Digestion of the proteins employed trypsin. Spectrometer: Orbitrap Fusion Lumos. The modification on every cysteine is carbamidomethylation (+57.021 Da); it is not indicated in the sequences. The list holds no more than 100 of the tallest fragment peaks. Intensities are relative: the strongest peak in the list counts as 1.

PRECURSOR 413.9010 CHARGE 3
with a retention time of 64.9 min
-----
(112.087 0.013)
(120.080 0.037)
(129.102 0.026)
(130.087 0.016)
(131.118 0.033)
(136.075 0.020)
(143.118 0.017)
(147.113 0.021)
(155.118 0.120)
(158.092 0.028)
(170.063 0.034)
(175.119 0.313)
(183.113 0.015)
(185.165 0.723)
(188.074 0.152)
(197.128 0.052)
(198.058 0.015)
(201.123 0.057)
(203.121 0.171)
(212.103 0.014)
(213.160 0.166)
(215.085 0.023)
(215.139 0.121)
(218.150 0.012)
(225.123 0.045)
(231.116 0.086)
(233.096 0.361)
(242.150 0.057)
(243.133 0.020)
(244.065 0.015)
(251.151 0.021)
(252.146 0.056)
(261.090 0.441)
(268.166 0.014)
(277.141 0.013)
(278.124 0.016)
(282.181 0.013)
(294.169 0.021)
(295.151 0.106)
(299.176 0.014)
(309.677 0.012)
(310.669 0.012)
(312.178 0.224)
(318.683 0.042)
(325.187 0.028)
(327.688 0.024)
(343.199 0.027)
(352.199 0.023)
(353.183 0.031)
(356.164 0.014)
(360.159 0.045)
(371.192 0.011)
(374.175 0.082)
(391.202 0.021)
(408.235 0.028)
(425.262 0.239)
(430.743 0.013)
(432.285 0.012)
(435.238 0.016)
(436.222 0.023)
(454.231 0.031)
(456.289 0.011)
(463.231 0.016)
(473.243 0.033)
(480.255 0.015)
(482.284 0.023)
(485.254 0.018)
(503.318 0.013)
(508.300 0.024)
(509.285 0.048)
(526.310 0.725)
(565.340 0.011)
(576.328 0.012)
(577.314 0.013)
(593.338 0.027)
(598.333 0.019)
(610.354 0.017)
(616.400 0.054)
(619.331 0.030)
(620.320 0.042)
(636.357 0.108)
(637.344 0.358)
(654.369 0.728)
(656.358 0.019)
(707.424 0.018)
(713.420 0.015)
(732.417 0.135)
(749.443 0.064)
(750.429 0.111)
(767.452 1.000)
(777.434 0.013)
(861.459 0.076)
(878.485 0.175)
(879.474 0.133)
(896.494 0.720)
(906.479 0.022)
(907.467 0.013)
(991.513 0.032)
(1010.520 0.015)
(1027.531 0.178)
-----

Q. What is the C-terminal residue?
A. That is arginine (R).

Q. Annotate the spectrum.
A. 175.119 (y1+ +R), 312.178 (y2+ +H), 425.262 (y3+ +L), 526.310 (y4+ +T), 654.369 (y5+ +Q), 327.688 (y5++), 767.452 (y6+ +L), 896.494 (y7+ +E), 1027.531 (y8+ +M), 213.160 (b2+ +LV), 473.243 (b4+ +ME), 158.092 (y1-NH3+), 294.169 (y2-H2O+), 295.151 (y2-NH3+), 408.235 (y3-NH3+), 508.300 (y4-H2O+), 509.285 (y4-NH3+), 636.357 (y5-H2O+), 637.344 (y5-NH3+), 318.683 (y5-H2O++), 749.443 (y6-H2O+), 750.429 (y6-NH3+), 878.485 (y7-H2O+), 879.474 (y7-NH3+), 185.165 (a2+), 197.128 (TL-H2O internal), 203.121 (VM-CO internal), 215.139 (TL internal), 225.123 (EL-H2O internal), 231.116 (VM internal), 233.096 (ME-CO internal), 242.150 (LQ internal), 243.133 (EL internal), 251.151 (LH internal), 261.090 (ME internal), 325.187 (LQT-H2O internal), 343.199 (LQT internal), 352.199 (TLH internal), 353.183 (ELQ-H2O internal), 356.164 (MEL-H2O internal), 360.159 (VME internal), 371.192 (ELQ internal), 374.175 (MEL internal), 480.255 (QTLH internal), 112.087 (immonium R-NH3)

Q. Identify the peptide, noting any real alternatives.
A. LVMELQTLHR
Assignment confidence: confident, 99%